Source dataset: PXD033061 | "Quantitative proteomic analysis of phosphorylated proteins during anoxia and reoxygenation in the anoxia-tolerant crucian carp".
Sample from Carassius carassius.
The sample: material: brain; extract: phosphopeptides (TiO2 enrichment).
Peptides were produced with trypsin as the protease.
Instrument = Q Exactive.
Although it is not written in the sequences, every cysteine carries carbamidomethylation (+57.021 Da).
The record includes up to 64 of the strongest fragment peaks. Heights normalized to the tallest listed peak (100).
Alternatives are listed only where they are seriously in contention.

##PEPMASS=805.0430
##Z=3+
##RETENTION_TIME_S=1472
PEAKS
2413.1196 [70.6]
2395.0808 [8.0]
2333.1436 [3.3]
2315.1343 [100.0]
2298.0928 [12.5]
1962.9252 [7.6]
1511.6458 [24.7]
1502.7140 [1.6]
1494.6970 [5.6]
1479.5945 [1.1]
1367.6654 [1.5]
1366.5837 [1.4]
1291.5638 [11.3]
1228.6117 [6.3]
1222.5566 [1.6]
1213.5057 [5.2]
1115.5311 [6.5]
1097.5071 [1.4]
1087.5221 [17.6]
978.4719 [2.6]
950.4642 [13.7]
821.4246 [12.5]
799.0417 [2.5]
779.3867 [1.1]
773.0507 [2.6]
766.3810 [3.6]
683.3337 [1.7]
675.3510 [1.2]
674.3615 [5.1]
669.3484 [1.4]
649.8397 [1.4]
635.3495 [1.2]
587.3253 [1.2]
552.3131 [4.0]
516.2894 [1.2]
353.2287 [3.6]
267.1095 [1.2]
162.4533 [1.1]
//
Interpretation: RLT(ph)GHHETSNIHEFSAGVANR (70%); RLTGHHETS(ph)NIHEFSAGVANR (15%); RLTGHHET(ph)SNIHEFSAGVANR (15%)
The peaks do not settle the modification site.
Observed mass: 2412.107 Da
Peaks accounted for, taking the likeliest candidate:
  353.2287 b3-98
  516.2894 y5
  587.3253 y6
  674.3615 y7
  683.3337 b12-98^2+
  799.0417 parent-18^3+
  821.4246 y8
  950.4642 y9
  978.4719 b18-98^2+
  1087.5221 y10
  1115.5311 b10-98
  1213.5057 b10
  1228.6117 b11-98
  1494.6970 b13-98
  1502.7140 y14
  1962.9252 y18
  2413.1196 parent